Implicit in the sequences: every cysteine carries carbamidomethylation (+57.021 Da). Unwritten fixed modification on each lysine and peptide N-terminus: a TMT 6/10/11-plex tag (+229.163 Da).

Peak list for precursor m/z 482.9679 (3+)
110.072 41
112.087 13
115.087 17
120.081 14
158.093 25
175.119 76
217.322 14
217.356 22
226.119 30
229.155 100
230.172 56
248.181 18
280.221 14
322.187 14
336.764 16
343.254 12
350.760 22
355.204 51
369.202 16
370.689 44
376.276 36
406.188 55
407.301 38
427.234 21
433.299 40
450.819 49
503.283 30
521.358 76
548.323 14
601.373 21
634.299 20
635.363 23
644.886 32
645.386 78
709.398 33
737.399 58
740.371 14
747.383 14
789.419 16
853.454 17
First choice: KLILDCAR
Match confidence: secure
Modifications: only the fixed ones
Molecular formula: C58[13C]8H117N15[15N]2O16S
Explained intensity: 32%
Bonds covered: 5 of 7
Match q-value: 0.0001
Protein match: Transketolase (Tkt, P50137)
Position in protein: 543-550
Protein's organism: Rattus norvegicus
Measured neutral mass: 1445.882 Da
Order taken from the database: K1-L2, L4-D5
Assigned peaks: [(112.09, "imm. R-NH3"), (158.09, "y(1)-NH3+"), (175.12, "y(1)+"), (230.17, "tag ion"), (350.76, "b(2)++"), (406.19, "y(3)+"), (407.30, "b(3)++"), (521.36, "b(5)++"), (601.37, "b(6)++"), (634.30, "y(5)+"), (747.38, "y(6)+")]

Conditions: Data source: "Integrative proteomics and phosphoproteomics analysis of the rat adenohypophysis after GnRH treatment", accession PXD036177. Organism of origin: Rattus norvegicus. Sample details: material: adenohypophysis; multiplexed conditions: negative control and GnRH (gonadorelin) treated. Proteins were subjected to digestion with trypsin. How were the spectra acquired? On Q Exactive HF, using HCD.